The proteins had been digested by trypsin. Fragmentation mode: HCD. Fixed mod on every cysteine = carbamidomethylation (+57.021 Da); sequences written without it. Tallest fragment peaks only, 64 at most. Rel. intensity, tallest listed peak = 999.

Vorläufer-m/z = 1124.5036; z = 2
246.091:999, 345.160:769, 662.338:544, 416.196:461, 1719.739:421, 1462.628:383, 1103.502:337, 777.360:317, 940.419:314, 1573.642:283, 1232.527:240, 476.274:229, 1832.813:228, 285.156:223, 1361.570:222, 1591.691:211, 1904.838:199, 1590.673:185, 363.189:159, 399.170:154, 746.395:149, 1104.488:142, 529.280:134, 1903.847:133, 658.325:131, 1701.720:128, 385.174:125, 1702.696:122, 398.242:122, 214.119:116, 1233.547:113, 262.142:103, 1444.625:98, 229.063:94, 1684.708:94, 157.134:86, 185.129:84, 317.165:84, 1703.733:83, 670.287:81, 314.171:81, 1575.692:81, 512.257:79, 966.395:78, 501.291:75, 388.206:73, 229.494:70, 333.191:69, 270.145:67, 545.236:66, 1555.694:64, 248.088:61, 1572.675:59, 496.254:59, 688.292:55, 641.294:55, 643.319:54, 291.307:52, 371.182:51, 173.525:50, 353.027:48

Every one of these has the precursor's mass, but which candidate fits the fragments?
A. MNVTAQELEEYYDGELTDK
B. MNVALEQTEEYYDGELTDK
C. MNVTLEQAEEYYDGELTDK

B, which is MNVALEQTEEYYDGELTDK.

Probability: 98%
Fragment annotation: 262.142 (y(2)); 363.189 (y(3)); 476.274 (y(4)); 662.338 (y(6)); 777.360 (y(7)); 940.419 (y(8)); 1103.502 (y(9)); 1232.527 (y(10)); 1361.570 (y(11)); 1462.628 (y(12)); 1590.673 (y(13)); 1719.739 (y(14)); 1832.813 (y(15)); 1903.847 (y(16)); 246.091 (b(2)); 345.160 (b(3)); 416.196 (b(4)); 529.280 (b(5)); 658.325 (b(6)); 1444.625 (y(12)-H2O); 1572.675 (y(13)-H2O); 1573.642 (y(13)-NH3); 1701.720 (y(14)-H2O); 1702.696 (y(14)-NH3); 229.063 (b(2)-NH3); 399.170 (b(4)-NH3); 512.257 (b(5)-NH3); 641.294 (b(6)-NH3); 317.165 (a(3)); 157.134 (int. AL-CO); 185.129 (int. AL); 214.119 (int. NV); 285.156 (int. NVA); 314.171 (int. ALE); 398.242 (int. NVAL); 1904.838 (y(16) M+1)